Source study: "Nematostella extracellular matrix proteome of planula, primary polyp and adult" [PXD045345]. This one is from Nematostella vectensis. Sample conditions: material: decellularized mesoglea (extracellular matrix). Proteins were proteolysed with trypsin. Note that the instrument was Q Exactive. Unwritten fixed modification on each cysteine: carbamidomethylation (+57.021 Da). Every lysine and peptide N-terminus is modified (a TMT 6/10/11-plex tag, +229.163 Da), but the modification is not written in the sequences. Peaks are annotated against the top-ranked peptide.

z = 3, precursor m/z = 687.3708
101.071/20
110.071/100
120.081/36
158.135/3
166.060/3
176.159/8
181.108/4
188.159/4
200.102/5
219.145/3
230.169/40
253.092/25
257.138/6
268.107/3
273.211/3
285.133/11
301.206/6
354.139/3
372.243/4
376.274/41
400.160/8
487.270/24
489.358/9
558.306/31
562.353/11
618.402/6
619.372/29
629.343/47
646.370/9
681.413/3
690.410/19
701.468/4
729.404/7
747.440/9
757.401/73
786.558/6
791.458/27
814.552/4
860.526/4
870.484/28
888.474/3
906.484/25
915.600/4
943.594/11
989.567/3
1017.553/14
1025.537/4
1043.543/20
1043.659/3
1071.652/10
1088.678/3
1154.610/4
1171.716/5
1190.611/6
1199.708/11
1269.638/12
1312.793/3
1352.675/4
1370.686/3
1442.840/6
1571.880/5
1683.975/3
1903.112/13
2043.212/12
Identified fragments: y1 at 376.274; y2 at 562.353; y3 at 619.372; y4 at 690.410; y5 at 791.458; y6 at 906.484; y7 at 1043.543; y8 at 1190.611; b1 at 301.206; b2 at 372.243; b3 at 487.270; b4 at 558.306; b5 at 629.343; b6 at 757.401; b7 at 870.484; b8 at 1017.553; b9 at 1154.610; b10 at 1269.638; b11 at 1370.686; y6-H2O at 888.474; y7-H2O at 1025.537; b11-H2O at 1352.675; a1 at 273.211; a6 at 729.404; internal AQ at 200.102; internal HD at 253.092; internal FH-CO at 257.138; internal FH at 285.133; internal HDT at 354.139; internal FHD at 400.160; immonium Q at 101.071; immonium H at 110.071; immonium F at 120.081; intact tag at 230.169
Plausible peptides:
#1 AADAAQIFHDTAGWK (99%)
Formula: C88[13C]8H144N22[15N]2O26; Theoretical neutral mass: 2059.0893 Da; Share of listed intensity explained: 80%; Bonds covered: 14 of 14; Protein match: Uncharacterized protein (NEMVEDRAFT_v1g222046, A7T431); Position in protein: 191-205; Species: Nematostella vectensis; Measured neutral mass: 2059.091 Da; Order not fixed by the main ion series: none